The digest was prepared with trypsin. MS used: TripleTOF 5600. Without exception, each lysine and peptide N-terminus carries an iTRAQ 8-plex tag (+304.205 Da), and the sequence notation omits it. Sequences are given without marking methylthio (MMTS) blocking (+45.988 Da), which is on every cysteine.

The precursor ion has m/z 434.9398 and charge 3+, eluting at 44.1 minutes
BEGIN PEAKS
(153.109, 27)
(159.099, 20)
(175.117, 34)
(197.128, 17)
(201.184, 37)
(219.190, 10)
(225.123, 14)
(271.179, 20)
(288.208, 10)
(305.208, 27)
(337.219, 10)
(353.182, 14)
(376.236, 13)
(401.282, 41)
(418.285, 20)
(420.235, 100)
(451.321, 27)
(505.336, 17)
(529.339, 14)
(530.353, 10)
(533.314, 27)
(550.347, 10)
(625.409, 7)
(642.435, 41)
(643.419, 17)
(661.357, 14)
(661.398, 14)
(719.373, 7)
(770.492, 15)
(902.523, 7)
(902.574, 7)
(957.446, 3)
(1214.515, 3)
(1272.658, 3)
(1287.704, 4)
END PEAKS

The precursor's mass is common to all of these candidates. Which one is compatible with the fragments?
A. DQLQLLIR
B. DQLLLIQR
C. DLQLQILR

The answer is C, DLQLQILR.

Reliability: 0.99
Annotated peaks: {"420.235": "b1", "642.435": "y5", "401.282": "y3", "175.117": "y1", "305.208": "intact tag", "533.314": "b2", "271.179": "y2-NH3", "505.336": "a2", "770.492": "y6", "529.339": "y4", "288.208": "y2", "625.409": "y5-NH3", "902.523": "b5"}